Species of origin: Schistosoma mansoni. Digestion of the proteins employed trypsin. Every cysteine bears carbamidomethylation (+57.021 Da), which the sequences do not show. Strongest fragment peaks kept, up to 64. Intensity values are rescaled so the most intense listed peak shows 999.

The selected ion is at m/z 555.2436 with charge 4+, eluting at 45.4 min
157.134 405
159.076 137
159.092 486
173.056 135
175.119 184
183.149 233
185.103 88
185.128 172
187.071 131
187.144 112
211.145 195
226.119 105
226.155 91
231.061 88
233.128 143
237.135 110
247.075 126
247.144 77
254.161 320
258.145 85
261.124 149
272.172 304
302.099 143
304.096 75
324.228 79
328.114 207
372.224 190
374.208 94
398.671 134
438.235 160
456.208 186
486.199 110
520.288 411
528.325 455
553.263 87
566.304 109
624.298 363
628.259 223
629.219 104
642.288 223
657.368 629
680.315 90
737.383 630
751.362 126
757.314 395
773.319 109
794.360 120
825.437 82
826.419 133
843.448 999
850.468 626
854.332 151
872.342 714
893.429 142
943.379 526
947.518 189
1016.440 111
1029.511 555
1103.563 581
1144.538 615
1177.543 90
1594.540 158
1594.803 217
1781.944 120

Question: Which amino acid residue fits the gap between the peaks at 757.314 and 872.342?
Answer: Peak-to-peak difference 115.028; matches aspartate (D), residue mass 115.027.

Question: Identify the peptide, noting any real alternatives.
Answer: KPDDWDDAMDGEWERPQK (0.99)

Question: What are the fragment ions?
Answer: 159.076 is internal DA-CO | 159.092 is Imm-W | 173.056 is internal DG | 187.071 is internal DA | 226.119 is internal PQ | 226.155 is b2 | 231.061 is internal DD | 247.075 is internal MD | 254.161 is internal RP | 258.145 is y2-NH3 | 302.099 is internal DDA | 304.096 is internal MDG | 328.114 is internal PDD | 372.224 is y3 | 456.208 is b4 | 528.325 is y4 | 629.219 is internal PDDWD | 642.288 is b5 | 657.368 is y5 | 757.314 is b6 | 825.437 is y6-H2O | 826.419 is y6-NH3 | 843.448 is y6 | 854.332 is b7-H2O | 872.342 is b7 | 943.379 is b8 | 1029.511 is y8 | 1144.538 is y9

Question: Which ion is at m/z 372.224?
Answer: At m/z 372.224: y3, corresponding to the last 3 residues (PQK), charge 1+.

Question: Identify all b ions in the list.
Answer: b2, b4, b5, b6, b7 and b8.

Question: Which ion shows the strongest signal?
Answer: What appears at m/z 843.448 is y6, namely the last 6 residues (WERPQK), charge 1+.

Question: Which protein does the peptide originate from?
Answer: Calreticulin (Q06814), residues 247 to 264 (not unique: other genes encoding it, 1).